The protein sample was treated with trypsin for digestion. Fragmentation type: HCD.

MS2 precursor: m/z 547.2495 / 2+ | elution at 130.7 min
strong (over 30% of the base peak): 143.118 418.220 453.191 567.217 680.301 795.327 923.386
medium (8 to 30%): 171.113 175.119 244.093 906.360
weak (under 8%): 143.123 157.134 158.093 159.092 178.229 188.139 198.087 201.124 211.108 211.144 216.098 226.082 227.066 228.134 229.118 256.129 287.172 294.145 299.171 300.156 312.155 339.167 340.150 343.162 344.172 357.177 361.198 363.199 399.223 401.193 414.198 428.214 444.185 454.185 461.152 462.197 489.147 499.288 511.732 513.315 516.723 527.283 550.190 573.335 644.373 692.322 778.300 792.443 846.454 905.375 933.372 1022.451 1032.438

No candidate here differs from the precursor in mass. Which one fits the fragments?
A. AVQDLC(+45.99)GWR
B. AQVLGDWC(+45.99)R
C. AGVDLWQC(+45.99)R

Result: A, AVQDLC(+45.99)GWR.

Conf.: firm
Matched peaks: 923.386 -> y7; 795.327 -> y6; 143.118 -> a2; 453.191 -> y7-H2O++; 567.217 -> y4; 680.301 -> y5; 418.220 -> y3; 171.113 -> b2; 906.360 -> y7-NH3; 244.093 -> QD internal; 175.119 -> y1; 414.198 -> b4; 299.171 -> b3; 905.375 -> y7-H2O; 361.198 -> y2; 462.197 -> y7++; 228.134 -> VQ internal; 357.177 -> QDL internal; 550.190 -> y4-NH3; 499.288 -> a5; 343.162 -> VQD internal; 216.098 -> QD-CO internal; 159.092 -> imm W; 401.193 -> y3-NH3; 201.124 -> DL-CO internal; 344.172 -> y2-NH3; 527.283 -> b5; 158.093 -> y1-NH3; 511.732 -> y8++; 778.300 -> y6-NH3; 1022.451 -> y8; 229.118 -> DL internal